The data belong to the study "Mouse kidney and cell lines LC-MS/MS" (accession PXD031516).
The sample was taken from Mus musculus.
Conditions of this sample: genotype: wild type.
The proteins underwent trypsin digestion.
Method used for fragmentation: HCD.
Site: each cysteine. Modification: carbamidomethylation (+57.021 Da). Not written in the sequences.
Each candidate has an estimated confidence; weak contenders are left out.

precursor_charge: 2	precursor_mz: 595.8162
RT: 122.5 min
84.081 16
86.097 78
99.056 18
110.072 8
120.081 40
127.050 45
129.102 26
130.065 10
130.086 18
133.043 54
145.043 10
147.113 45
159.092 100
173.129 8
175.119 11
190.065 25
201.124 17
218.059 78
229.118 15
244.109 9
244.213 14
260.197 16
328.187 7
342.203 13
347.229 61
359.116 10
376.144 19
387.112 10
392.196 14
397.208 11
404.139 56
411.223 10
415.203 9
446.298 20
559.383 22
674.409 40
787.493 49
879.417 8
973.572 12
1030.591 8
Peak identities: 84.081: imm(K-NH3) | 86.097: imm(L/I) | 129.102: y1-H2O | 130.086: y1-NH3 | 133.043: a1 | 147.113: y1 | 159.092: imm(W) | 173.129: int. SL-CO | 190.065: a2 | 201.124: int. SL | 218.059: b2 | 229.118: int. LD | 244.109: int. GW | 260.197: y2 | 328.187: int. DLV | 342.203: int. LDL | 347.229: y3 | 376.144: a3 | 404.139: b3 | 446.298: y4 | 559.383: y5 | 674.409: y6 | 787.493: y7 | 973.572: y8 | 1030.591: y9
ID: CGWLDLVSLK
Chance of being right: 0.99
Modifications: only the fixed ones
Molecular formula: C54H87N13O15S
Calculated monoisotopic mass: 1189.6165 Da
Precursor mass error: +1.1 ppm
Cleavages seen: 9 of 9
Protein: Adenylosuccinate synthetase isozyme 2 (Adss2, P46664)
Location: 338-347
Observed mass: 1189.618 Da
Order not fixed by the main ion series: none